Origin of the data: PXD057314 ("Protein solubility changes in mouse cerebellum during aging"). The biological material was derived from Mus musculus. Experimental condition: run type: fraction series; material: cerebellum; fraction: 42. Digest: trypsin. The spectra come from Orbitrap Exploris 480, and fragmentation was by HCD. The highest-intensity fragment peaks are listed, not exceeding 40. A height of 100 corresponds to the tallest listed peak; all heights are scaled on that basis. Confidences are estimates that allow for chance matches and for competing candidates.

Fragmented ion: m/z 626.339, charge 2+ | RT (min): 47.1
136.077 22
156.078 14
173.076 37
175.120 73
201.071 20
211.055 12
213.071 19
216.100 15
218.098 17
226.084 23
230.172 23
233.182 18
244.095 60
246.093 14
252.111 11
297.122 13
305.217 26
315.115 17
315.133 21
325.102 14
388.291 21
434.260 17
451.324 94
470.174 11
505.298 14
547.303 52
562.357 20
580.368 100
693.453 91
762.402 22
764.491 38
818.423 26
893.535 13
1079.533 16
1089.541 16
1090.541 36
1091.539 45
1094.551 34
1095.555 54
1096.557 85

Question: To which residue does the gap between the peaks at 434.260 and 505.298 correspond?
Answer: Observed 71.038, residue mass 71.037, matched to alanine (A).

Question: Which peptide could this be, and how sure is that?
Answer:
1) (+304.21)-EAAEGPFAR: 99%

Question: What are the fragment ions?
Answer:
y1+: 175.120
y5+: 547.303
cleaved tag: 305.217
y8+: 818.423
b5+: 762.402
b1+: 434.260
b2+: 505.298

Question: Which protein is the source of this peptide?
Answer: Calcineurin-binding protein cabin-1 (Cabin1, G3X8Q1), residues 1293 to 1301.